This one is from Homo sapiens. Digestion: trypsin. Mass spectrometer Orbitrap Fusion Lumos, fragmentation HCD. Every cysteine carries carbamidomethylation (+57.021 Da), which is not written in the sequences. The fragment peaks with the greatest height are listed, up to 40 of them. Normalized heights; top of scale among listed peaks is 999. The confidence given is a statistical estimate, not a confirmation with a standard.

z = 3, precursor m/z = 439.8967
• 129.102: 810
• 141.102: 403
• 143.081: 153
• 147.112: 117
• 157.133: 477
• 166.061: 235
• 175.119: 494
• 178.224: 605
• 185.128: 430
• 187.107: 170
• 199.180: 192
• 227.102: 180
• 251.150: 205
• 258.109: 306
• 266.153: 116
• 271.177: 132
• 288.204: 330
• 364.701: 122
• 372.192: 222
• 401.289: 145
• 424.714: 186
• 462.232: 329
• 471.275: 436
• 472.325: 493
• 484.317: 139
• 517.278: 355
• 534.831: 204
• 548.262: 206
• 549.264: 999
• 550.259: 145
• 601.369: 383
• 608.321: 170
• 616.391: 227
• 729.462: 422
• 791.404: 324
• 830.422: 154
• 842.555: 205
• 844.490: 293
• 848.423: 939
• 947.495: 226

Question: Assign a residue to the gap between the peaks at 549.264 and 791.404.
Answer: A gap of 242.140 fits lysine (K) with a diglycine remnant of ubiquitin, residue mass 242.138.

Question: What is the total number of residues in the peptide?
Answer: It contains 12 residues.

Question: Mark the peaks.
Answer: 549.264: y5 | 848.423: y7 | 175.119: y1 | 157.133: a2 | 185.128: b2 | 462.232: y4 | 791.404: y6 | 258.109: internal AAD | 947.495: y8 | 424.714: y7++ | 830.422: y7-H2O

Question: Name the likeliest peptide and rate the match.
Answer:
- LAADVGK(gg)SGTER (99%)

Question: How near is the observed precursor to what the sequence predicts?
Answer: The computed m/z is 439.8968; the error is therefore -0.1 ppm.

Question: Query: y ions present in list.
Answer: y1, y4, y5, y6, y7 and y8.

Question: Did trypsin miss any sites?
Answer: Count: 0.

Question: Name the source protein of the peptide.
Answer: ADP/ATP translocase 3 (SLC25A6, P12236), residues 141 to 152.